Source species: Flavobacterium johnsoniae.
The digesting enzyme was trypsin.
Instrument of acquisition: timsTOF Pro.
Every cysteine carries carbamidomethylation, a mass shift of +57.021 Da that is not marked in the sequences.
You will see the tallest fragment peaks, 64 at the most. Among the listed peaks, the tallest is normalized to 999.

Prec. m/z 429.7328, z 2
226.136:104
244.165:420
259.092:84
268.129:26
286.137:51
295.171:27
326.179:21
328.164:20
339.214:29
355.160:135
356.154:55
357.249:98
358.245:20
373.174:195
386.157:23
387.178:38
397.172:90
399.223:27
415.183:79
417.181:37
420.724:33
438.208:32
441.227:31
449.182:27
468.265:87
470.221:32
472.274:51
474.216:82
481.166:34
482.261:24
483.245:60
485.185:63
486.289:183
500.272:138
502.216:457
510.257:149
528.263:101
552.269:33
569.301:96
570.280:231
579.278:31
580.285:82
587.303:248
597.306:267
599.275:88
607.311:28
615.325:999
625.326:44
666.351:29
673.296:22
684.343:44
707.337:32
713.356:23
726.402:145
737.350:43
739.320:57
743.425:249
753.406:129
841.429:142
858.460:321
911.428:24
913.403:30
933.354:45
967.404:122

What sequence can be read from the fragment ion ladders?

Precursor at m/z 429.7328 and 2+, hence neutral mass 857.451 Da.

Stepping through the y ions from the C-terminus, beginning from water plus a proton (19.018):
y2 244.165: +225.147 = a gap that could be K + P
y3 357.249: +113.084 = L/I
y4 486.289: +129.040 = E
y5 615.325: +129.036 = E
y6 743.425: +128.100 = K
Interval from the last y ion to the full peptide (MH+): 115.03 = D

In the b series, reading runs from the N-terminus and begins at a proton (1.007):
b? 373.174: +372.167 = possibly W + W
b? 502.216: +129.042 = E
From the final b ion to the full peptide (MH+, water subtracted): 338.23 = a gap of unknown composition

These steps get as far as DKEEL[225.147], leaving the gaps open. Read L as L or I.

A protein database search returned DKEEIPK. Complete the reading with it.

225.147: PK, 225.148 by calculation
Its calculated mass is 857.449 Da, and the precursor gives 857.451.

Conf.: 99%
What each peak is: 244.165: y2 | 259.092: int(EE) | 355.160: b3-H2O | 357.249: y3 | 373.174: b3 | 420.724: parent-H2O^2 | 474.216: a4 | 485.185: b4-NH3 | 486.289: y4 | 500.272: int(KEEI) | 502.216: b4 | 615.325: y5 | 726.402: y6-NH3 | 743.425: y6 | 858.460: parent